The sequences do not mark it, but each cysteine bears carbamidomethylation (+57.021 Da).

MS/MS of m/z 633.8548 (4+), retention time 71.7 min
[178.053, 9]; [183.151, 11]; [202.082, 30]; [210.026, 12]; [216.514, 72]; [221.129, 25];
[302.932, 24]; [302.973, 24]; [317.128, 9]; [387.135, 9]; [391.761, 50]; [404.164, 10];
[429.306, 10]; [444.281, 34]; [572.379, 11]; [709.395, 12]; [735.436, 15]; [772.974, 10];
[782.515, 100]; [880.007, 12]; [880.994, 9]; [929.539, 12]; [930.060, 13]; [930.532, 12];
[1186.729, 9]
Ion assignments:
y4: 444.281
y5: 572.379
y7: 782.515
y7 2+: 391.761
y11: 1186.729
y14 2+: 772.974
y16 2+: 880.007
y17 2+: 929.539
int(SN): 202.082
int(NMA): 317.128
int(ASNM): 404.164
Putative peptide: SASNMAIVDVKMVSGFIPLKPTVK
Conf.: 0.90
Chemical formula: C114H194N28O32S2; Bonds covered: 7 of 23; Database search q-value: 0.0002; Protein match: Alpha-2-macroglobulin (A2M, P01023); Protein's organism: Homo sapiens; Measured neutral mass: 2531.390 Da; Order not fixed by the main ion series: S1-I7, D9-V10, K11-V13, S14-I17, P18-L19, P21-K24

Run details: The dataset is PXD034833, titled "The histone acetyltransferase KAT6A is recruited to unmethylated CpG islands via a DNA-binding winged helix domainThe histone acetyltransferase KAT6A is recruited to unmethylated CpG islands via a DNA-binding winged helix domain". The analysed material came from Homo sapiens. Whole cell NP-40 extracts; FLAG M2 agarose immunoprecipitation; on-bead trypsin digestion after reduction/alkylation; nanoLC C18 25 cm, 50-min gradient; Q Exactive HF data-dependent top10 acquisition, label free. Recorded for this sample: strain: HEK293; material: cells; extract: FLAG immunoprecipitation. The digesting enzyme was trypsin. Peptides were fragmented with HCD and the spectra were recorded on Q Exactive HF.